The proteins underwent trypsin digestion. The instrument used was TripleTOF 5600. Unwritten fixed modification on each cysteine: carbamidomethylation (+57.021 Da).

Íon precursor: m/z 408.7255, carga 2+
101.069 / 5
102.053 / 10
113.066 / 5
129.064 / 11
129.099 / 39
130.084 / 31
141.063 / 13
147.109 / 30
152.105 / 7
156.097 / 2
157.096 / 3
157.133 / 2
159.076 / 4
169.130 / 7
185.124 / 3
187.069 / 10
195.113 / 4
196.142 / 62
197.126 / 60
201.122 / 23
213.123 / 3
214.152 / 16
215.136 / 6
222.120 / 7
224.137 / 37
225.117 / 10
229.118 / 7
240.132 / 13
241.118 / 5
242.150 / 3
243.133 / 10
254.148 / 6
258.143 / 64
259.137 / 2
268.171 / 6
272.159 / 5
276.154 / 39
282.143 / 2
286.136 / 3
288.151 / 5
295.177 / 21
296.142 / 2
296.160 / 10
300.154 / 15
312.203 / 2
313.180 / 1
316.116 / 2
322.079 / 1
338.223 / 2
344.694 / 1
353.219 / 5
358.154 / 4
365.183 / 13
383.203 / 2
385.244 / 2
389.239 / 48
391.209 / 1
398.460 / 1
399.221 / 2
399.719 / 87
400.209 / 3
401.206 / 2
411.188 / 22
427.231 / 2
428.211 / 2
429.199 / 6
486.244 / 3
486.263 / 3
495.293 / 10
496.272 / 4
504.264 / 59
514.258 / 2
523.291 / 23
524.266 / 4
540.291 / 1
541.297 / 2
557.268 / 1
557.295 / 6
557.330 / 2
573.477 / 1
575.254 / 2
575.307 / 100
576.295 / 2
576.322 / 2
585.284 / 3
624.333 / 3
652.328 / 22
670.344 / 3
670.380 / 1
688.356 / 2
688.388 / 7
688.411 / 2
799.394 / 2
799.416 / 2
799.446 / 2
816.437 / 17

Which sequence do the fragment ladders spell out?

At charge 2+, a precursor m/z of 408.7255 gives a neutral mass of 815.436 Da.

Starting from water plus a proton (19.018), the y series reads from the C-terminus:
y2 276.154: +257.136 = a mass that would fit A + W, or E + K, or R + T
y3 389.239: +113.085 = L/I
y4 504.264: +115.025 = D
y5 575.307: +71.043 = A
y6 688.388: +113.081 = L/I
Taking the last y ion from MH+ leaves 128.06 = Q

From the N-terminus, the b series, with one proton (1.007) as its origin:
b2 242.150: +241.143 = a mass that would fit L/I + Q
b(n) 428.211: +186.061 = a mass that would fit W, or A + D, or E + G
b(n) 541.297: +113.086 = L/I
b(n) 670.344: +129.047 = E
Remainder from the last b ion to MH+ minus water: 128.09 = K

The peptide in the match is QLADIEK, at 815.439 Da by calculation. The mass differences alone cannot distinguish L from I.

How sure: 99%
Peaks accounted for: 130.084 y1-NH3, 159.076 AD-CO internal, 187.069 AD internal, 201.122 DI-CO internal, 214.152 a2, 224.137 b2-H2O, 229.118 DI internal, 242.150 b2, 243.133 IE internal, 258.143 y2-H2O, 276.154 y2, 288.151 y5(2+), 295.177 b3-H2O, 296.160 b3-NH3, 300.154 LAD internal, 344.694 y6(2+), 389.239 y3, 399.719 prec-H2O(2+), 400.209 prec-NH3(2+), 411.188 b4-NH3, 428.211 b4, 429.199 ADIE internal, 486.263 y4-H2O, 504.264 y4, 523.291 b5-H2O, 524.266 b5-NH3, 541.297 b5, 557.295 y5-H2O, 575.307 y5, 652.328 b6-H2O, 670.344 b6, 670.380 y6-H2O, 688.388 y6